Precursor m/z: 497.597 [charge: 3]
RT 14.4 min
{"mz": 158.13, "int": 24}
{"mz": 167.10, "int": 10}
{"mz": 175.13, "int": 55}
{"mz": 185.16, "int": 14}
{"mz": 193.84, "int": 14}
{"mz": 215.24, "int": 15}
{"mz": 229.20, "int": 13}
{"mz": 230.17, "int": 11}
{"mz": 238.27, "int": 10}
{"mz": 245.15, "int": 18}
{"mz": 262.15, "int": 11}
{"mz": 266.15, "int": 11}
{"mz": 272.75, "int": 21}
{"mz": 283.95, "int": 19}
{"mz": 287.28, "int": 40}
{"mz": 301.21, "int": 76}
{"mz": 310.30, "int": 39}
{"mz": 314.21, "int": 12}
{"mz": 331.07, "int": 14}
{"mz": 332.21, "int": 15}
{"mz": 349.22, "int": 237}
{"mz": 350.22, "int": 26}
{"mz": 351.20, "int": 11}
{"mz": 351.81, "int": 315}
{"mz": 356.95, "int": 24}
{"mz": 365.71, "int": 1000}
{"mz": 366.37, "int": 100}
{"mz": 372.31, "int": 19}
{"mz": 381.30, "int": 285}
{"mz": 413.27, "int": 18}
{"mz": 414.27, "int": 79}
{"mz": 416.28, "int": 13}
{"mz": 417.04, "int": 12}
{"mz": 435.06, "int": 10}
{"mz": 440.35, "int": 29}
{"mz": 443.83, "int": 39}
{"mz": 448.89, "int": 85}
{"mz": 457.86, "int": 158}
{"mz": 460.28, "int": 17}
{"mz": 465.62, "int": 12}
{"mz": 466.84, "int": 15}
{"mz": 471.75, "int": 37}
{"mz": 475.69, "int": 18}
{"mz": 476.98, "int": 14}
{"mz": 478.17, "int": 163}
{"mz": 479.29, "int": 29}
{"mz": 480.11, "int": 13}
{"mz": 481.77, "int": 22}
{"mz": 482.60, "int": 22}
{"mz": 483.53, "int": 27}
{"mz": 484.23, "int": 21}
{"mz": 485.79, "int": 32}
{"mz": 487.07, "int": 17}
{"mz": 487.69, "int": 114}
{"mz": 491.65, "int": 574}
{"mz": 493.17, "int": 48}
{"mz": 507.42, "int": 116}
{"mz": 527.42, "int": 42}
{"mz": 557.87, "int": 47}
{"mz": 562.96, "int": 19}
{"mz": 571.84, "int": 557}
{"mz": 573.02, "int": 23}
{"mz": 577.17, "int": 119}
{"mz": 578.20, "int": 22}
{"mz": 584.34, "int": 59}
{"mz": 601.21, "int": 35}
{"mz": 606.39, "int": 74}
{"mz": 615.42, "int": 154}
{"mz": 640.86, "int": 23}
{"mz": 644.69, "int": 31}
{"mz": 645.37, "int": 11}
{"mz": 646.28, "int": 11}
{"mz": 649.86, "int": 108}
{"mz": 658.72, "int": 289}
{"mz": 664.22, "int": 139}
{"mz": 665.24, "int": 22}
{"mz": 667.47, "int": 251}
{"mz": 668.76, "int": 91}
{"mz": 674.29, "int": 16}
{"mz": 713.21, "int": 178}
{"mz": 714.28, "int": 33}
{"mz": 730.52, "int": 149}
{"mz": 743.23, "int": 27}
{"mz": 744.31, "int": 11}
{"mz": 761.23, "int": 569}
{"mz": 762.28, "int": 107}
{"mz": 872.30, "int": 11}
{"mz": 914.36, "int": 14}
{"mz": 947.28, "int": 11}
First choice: (+229.16)-RASGEPSVESSR 99%
Mods: a TMT 6/10/11-plex tag on the N-terminus | Cleavages seen: 9 of 11 | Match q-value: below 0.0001 | From protein: Dihydropyrimidinase-related protein 2 (Dpysl2, A0AAQ4VMY7) | Location: 84-95 | Precursor neutral mass: 1489.769 Da | Residues the ladder does not order: R1-S3
Peak annotations: 349.22: y3; 478.17: y4; 577.17: y5; 664.22: y6; 761.23: y7; 381.30: y7++; 272.75: b3++; 601.21: b4; 301.21: b4++; 730.52: b5; 365.71: b5++; 414.27: b6++; 457.86: b7++; 507.42: b8++; 571.84: b9++; 615.42: b10++; 658.72: b11++; 584.34: b4-NH3; 713.21: b5-NH3; 448.89: b7-H2O++; 649.86: b11-H2O++; 491.65: p-H2O+++; 350.22: y3 13C; 479.29: y4 13C; 578.20: y5 13C; 665.24: y6 13C; 714.28: b5-NH3 13C; 762.28: y7 13C

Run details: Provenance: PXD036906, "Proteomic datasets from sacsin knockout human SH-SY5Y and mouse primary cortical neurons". The sample material stems from Mus musculus. The digesting enzyme was trypsin. Fragmentation: CID. Fragment m/z values are accurate only to about 0.5.